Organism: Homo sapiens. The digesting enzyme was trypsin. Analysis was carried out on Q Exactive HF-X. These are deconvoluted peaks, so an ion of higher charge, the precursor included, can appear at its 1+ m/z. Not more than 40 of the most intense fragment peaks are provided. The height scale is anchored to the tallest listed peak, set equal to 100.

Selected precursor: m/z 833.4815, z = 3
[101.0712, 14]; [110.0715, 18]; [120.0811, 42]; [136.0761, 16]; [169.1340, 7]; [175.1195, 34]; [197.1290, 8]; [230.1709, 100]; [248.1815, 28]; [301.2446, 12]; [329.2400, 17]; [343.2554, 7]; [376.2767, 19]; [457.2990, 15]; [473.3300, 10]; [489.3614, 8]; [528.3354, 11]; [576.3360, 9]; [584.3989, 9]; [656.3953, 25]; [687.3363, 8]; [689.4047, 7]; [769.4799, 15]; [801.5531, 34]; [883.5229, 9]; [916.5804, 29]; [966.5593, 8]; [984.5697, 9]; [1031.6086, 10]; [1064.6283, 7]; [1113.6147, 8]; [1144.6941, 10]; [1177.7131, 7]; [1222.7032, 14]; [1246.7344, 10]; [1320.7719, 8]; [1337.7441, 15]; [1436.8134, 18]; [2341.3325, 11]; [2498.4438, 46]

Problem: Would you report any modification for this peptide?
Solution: Yes, the peptide is modified: a TMT 6/10/11-plex tag on the N-terminus and a TMT 6/10/11-plex tag on K17.

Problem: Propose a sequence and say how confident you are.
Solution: [TMT6plex]-VQAQLNTEQLLDDVVAK[TMT6plex]R
Certainty: high, 99%
Other candidates: n/a

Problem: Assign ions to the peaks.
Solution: 101.0712 Q immonium | 175.1195 y1 | 230.1709 tag ion | 301.2446 a1 | 329.2400 b1 | 457.2990 b2 | 528.3354 b3 | 656.3953 b4 | 769.4799 b5 | 801.5531 y5 | 883.5229 b6 | 916.5804 y6 | 966.5593 b7-H2O | 984.5697 b7 | 1031.6086 y7 | 1113.6147 b8 | 1144.6941 y8 | 2498.4438 precursor

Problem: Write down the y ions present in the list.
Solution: y1, y5, y6, y7 and y8.

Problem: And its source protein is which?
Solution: UAP56-interacting factor (FYTTD1, Q96QD9), residues 199 to 216.